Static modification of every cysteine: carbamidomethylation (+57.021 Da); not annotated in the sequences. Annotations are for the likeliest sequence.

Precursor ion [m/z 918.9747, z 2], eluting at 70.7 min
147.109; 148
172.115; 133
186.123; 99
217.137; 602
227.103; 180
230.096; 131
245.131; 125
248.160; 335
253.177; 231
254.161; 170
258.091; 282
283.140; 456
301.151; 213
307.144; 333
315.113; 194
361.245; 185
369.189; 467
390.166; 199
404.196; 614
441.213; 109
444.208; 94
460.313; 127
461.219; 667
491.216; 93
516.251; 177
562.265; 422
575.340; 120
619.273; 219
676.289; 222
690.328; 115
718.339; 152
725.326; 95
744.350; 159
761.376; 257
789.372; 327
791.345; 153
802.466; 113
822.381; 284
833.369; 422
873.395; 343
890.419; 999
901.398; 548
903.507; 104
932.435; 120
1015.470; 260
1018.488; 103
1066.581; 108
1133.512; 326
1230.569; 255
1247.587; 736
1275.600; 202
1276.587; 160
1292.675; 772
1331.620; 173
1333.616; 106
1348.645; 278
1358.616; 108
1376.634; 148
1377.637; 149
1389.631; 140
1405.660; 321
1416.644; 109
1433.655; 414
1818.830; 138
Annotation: 248.160 = y2 +TK | 361.245 = y3 +L | 460.313 = y4 +V | 575.340 = y5 +D | 802.466 = y8 +GAV | 903.507 = y9 +T | 1066.581 = y10 +Y | 1292.675 = y12 +PE | 245.131 = b2 +MI | 1377.637 = b13 | 217.137 = a2
Sequence: MIN(deam)GKPEYTGAVDVLTK - 0.95
Mods: deamidation on N3 | Precursor mass error: +0.5 ppm | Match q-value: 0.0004 | Source protein: Mitochondrial 2-oxoglutarate/malate carrier protein (g.40966, A0A1B6FLT0) | Order not fixed by the main ion series: M1-I2, N3-K5, P6-E7, G10-V12, T16-K17

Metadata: Enzymatic digestion was performed using trypsin. Instrument = Orbitrap Fusion Lumos.